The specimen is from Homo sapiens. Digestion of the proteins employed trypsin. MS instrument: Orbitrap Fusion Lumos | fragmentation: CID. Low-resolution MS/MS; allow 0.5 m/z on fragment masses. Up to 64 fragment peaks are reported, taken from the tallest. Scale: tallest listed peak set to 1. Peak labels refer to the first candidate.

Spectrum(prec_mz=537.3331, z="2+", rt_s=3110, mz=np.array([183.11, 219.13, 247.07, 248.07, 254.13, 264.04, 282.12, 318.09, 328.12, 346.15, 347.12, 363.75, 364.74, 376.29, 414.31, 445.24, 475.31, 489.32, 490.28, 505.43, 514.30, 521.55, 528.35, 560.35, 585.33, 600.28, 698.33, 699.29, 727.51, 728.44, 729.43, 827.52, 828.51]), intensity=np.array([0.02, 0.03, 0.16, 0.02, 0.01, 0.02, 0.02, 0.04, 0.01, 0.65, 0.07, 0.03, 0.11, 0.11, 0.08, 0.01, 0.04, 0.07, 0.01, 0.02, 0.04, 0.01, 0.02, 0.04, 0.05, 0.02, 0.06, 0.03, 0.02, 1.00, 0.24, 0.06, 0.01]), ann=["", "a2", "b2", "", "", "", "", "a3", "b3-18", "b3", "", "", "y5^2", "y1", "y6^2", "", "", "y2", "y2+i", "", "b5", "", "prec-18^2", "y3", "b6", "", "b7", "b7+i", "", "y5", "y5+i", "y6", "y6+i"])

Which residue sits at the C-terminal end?
Lysine [K].

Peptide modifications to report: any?
Yes, list oxidation on M1 and a TMT 6/10/11-plex tag on K8.

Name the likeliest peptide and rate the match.
- M[Oxidation]VVPAALK[TMT6plex] (99%)